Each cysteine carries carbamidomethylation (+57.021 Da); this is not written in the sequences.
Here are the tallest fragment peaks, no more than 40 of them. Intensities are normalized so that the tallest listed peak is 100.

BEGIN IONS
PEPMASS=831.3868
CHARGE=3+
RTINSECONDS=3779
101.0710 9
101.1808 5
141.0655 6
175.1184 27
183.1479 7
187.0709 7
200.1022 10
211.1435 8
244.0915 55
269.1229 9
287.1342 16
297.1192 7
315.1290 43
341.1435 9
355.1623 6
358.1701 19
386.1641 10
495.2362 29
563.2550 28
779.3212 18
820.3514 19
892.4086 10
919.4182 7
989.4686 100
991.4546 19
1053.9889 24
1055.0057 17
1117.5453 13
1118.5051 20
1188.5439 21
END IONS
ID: ADGAAPAADHAEQVAQPLTDCLDR (confidence 90%)
Precursor error: -0.5 ppm
Share of listed intensity explained: 80%
Bond coverage: 11 of 23
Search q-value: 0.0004
Precursor neutral mass: 2491.139 Da
Stretches of unproven order: A1-D2, P6-V14, T19-D20, C21-D23
Identified fragments: 175.1184 [y1], 563.2550 [y4], 779.3212 [y6], 892.4086 [y7], 989.4686 [y8], 495.2362 [y8^2], 1117.5453 [y9], 1188.5439 [y10], 1053.9889 [y19^2], 187.0709 [b2], 244.0915 [b3], 315.1290 [b4], 386.1641 [b5], 297.1192 [b4-18], 287.1342 [a4], 358.1701 [a5], 183.1479 [int. PL-28], 200.1022 [int. AQ], 211.1435 [int. PL], 101.0710 [immonium Q]

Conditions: Experimental condition: organism: Mycobacterium smegmatis; material: cell lysate immunoprecipitate; treatment: anti-FLAG pull-down; time: 12 h growth. Proteins were subjected to digestion with trypsin. Precursors were fragmented using HCD; instrument: orbitrap.